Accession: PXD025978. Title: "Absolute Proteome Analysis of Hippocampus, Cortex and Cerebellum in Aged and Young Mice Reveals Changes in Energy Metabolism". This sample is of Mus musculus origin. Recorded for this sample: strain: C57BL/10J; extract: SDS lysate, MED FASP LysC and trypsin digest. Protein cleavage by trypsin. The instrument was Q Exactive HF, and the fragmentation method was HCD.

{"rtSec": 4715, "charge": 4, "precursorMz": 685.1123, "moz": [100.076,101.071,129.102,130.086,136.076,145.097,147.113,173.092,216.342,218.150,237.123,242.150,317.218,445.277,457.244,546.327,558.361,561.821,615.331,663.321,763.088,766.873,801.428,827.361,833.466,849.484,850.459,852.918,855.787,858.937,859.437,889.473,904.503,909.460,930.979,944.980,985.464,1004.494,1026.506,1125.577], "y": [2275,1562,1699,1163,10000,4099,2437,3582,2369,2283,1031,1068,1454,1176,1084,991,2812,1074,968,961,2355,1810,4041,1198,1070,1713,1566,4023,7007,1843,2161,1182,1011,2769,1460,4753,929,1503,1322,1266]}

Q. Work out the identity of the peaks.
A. 147.113 y1 | 218.150 y2 | 317.218 y3 | 445.277 y4 | 558.361 y5 | 849.484 y7 | 763.088 y20 3+ | 801.428 y21 3+ | 855.787 y22 3+ | 889.473 y23 3+ | 173.092 b2 | 852.918 b15 2+ | 909.460 b16 2+ | 944.980 b17 2+ | 1026.506 b18 2+ | 129.102 y1-H2O | 130.086 y1-NH3 | 145.097 a2 | 242.150 internal QL | 101.071 immonium Q | 136.076 immonium Y

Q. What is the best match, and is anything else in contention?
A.
  ATYDIEVNTRRAQADLAYQLQVAK (0.99)

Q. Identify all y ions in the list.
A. y1, y2, y3, y4, y5, y7, y20, y21, y22 and y23.

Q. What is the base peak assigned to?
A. The m/z 136.076 peak is immonium Y, meaning the immonium ion of tyrosine.